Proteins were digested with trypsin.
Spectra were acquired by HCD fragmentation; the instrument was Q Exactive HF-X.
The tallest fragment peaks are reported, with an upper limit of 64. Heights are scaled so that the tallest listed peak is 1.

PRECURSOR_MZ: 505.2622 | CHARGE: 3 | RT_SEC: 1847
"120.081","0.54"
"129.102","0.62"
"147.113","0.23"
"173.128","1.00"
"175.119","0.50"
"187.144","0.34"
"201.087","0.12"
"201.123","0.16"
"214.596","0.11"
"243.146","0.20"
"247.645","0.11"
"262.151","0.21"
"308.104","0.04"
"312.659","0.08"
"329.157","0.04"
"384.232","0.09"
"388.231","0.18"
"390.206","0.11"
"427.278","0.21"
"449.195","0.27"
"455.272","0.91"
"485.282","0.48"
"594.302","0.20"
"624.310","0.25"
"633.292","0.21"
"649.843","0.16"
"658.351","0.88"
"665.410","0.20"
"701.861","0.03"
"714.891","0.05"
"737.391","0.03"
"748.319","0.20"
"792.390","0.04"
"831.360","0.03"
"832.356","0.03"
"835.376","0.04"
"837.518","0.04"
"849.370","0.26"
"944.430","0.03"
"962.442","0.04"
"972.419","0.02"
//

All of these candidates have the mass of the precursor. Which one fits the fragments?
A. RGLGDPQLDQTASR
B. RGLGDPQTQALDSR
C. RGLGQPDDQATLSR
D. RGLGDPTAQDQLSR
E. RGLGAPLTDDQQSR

Option E: RGLGAPLTDDQQSR. Number of matched b and y ions: 3 for A, 3 for B, 3 for C, 3 for D and 10 for E.

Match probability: 0.99
Identified fragments: 175.119: y1; 262.151: y2; 390.206: y3; 633.292: y5; 748.319: y6; 849.370: y7; 962.442: y8; 384.232: b4; 455.272: b5; 665.410: b7; 831.360: y7-H2O; 832.356: y7-NH3; 944.430: y8-H2O; 427.278: a5